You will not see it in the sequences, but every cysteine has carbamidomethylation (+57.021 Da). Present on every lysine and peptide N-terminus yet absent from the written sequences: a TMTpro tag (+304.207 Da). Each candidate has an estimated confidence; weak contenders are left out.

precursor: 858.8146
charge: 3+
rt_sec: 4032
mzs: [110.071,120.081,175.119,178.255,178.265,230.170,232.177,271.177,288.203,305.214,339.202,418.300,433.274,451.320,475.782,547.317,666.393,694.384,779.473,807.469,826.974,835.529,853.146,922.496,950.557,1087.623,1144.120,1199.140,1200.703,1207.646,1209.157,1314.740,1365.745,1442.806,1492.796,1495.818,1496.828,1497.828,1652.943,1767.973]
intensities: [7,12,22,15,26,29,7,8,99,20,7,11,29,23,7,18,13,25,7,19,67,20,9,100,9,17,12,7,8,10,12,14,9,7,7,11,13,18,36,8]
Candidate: QNFIDPLQNLHDKDLR, 0.99
Modifications: only the fixed ones; Bonds covered: 13 of 15; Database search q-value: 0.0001; Protein match: Endophilin-A1 (Sh3gl2, Q62420); Residues: 137-152; Order not shown by the fragments: P6-L7, K13-D14
Explained peaks: 110.071 is H immonium, 120.081 is F immonium, 175.119 is y1, 271.177 is y2-NH3, 288.203 is y2, 305.214 is cleaved tag, 339.202 is internal-PLQ, 433.274 is b1, 475.782 is y5^2, 547.317 is b2, 666.393 is a3, 694.384 is b3, 779.473 is a4, 807.469 is b4, 826.974 is y11^2, 835.529 is y4, 853.146 is parent-NH3^3, 922.496 is b5, 950.557 is y5, 1087.623 is y6, 1144.120 is b14^2, 1200.703 is y7, 1314.740 is y8, 1442.806 is y9, 1652.943 is y11, 1767.973 is y12

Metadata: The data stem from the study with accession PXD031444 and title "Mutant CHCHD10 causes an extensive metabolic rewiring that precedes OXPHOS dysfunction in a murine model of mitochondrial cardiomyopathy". The sample under study is from Mus musculus. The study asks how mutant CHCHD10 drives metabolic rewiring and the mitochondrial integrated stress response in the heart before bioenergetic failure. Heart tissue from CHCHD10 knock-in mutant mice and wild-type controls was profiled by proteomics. Recorded for this sample: material: heart. The peptides result from digestion with trypsin. The mass spectrometer used was Orbitrap Fusion Lumos, with HCD as the fragmentation method.